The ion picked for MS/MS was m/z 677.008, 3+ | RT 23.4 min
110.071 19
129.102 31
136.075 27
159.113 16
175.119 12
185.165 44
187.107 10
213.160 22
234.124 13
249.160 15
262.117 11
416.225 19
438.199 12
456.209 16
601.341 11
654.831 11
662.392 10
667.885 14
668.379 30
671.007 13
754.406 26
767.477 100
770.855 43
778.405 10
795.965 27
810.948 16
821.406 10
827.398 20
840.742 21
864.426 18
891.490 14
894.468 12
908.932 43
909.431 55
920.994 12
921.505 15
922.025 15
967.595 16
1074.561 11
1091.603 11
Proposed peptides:
#1 VIYLCEYATDEKGKPSGR [strong, 90%]
Molecular formula: C89H141N23O29S | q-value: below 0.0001 | Source protein: Putative ATP/GTP-binding protein (Amuc_0066, B2ULC2) | Protein's organism: Akkermansia muciniphila | Neutral mass: 2028.002 Da | Residues whose order the peaks leave open: V1-I2, C5-E6, Y7-A8, T9-K12, G13-K14, P15-G17
Peak labels: y1 = 175.119; y4 = 416.225; y6 = 601.341; y10 = 1074.561; y12++ = 654.831; y14++ = 770.855; y15++ = 827.398; y16++ = 908.932; b2 = 213.160; a2 = 185.165; precursor-H2O+++ = 671.007; Y immonium = 136.075; y16++ isotope = 909.431

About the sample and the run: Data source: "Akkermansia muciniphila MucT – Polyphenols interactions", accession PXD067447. Species sampled: Akkermansia muciniphila ATCC BAA-835. The sample: strain: MucT (ATCC BAA-835); material: cells; medium: basal medium; treatment: vehicle control; time: 21 h. Digestion: trypsin. MS/MS on Orbitrap Exploris 480, fragmentation by HCD.